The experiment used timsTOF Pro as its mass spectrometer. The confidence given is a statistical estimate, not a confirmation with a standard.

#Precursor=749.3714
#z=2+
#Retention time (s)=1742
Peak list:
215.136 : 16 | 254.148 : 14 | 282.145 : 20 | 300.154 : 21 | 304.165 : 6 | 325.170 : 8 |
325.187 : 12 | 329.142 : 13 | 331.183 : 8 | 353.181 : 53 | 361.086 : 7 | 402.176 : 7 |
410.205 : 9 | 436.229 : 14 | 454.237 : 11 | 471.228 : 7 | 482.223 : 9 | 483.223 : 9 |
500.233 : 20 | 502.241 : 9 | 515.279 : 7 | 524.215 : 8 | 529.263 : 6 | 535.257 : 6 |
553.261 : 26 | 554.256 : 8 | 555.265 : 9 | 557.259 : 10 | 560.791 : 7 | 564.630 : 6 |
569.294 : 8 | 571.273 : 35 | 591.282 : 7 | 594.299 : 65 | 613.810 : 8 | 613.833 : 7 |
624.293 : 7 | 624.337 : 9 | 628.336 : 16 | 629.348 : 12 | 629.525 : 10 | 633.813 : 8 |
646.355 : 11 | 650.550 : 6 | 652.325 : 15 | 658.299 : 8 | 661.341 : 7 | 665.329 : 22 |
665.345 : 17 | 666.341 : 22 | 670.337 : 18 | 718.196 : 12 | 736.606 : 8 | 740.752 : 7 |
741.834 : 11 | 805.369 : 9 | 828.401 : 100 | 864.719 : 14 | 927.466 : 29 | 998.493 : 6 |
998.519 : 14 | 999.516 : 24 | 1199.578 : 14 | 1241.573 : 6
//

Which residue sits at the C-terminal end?
R = arginine.

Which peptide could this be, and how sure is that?
ELGAEAVYAGTNFR
ID confidence: 0.99

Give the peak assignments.
215.14: a_2 | 282.15: b_3-18 | 300.15: b_3 | 329.14: int GAEA | 353.18: b_4-18 | 436.23: y_3 | 482.22: b_5-18 | 500.23: b_5 | 553.26: b_6-18 | 555.27: y_10-18^2+ | 571.27: b_6 | 591.28: y_11-17^2+ | 594.30: y_5 | 652.33: b_7-18 | 665.33: y_6 | 670.34: b_7 | 828.40: y_7 | 927.47: y_8 | 998.49: y_9

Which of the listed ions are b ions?
b3, b5, b6 and b7.

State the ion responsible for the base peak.
The signal at m/z 828.401 corresponds to y_7, namely the last 7 residues (YAGTNFR), charge 1+.

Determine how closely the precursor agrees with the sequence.
Expected m/z 749.3703; deviation +1.5 ppm.